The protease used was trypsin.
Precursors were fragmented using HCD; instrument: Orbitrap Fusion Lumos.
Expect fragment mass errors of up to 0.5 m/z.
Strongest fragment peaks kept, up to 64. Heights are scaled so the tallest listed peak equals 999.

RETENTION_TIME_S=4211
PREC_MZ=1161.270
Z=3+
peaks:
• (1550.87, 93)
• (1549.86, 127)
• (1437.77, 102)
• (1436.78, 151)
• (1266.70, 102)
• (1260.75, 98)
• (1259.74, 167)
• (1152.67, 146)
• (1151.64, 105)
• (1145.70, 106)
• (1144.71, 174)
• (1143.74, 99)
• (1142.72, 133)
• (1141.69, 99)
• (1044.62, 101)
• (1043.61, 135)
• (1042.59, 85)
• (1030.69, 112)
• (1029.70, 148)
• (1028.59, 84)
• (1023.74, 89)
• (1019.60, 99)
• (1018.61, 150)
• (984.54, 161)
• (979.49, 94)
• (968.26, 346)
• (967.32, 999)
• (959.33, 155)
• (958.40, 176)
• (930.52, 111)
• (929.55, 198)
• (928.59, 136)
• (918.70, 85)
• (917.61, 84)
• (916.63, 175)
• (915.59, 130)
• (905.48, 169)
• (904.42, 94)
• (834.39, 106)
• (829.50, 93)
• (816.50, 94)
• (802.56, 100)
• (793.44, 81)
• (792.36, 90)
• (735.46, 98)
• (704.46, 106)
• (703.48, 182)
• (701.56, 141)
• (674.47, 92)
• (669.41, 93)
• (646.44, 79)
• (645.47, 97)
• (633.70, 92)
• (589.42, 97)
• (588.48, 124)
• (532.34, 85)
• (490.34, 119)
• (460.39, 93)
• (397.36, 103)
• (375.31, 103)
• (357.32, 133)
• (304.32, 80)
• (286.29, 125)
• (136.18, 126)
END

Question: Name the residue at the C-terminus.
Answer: It is arginine (R).

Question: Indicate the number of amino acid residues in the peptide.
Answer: A total of 32 residues.

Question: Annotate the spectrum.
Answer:
- 460.39: y4
- 588.48: y5 +Q
- 701.56: y6 +L
- 829.50: y7 +K
- 916.63: y8 +S
- 1029.70: y9 +L
- 1144.71: y10 +D
- 1259.74: y11 +D
- 918.70: y16^2
- 967.32: y17^2 +P
- 1023.74: y18^2 +I
- 984.54: y27^3
- 286.29: b3 +LGD
- 532.34: b5 +VF
- 979.49: b9
- 490.34: b9^2
- 1151.64: b11 +TA
- 1266.70: b12 +D
- 1436.78: b14 +VA
- 1549.86: b15 +I
- 357.32: a4
- 136.18: Imm-Y
- 917.61: y8 13C
- 1145.70: y10 13C
- 1260.75: y11 13C
- 1437.77: b14 13C
- 1550.87: b15 13C

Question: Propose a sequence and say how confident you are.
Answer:
1. LGDVFPVNHTADVAIPGLENYDDLSKLQATLR	firm

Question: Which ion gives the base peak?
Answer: Peak at m/z 967.32, assigned y17^2: the last 17 residues (PGLENYDDLSKLQATLR), charge 2+.

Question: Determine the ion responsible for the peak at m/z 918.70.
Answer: m/z 918.70 is identified as y16^2, representing the last 16 residues (GLENYDDLSKLQATLR), charge 2+.

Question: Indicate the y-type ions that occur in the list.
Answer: y4, y5, y6, y7, y8, y9, y10, y11, y16, y17, y18 and y27.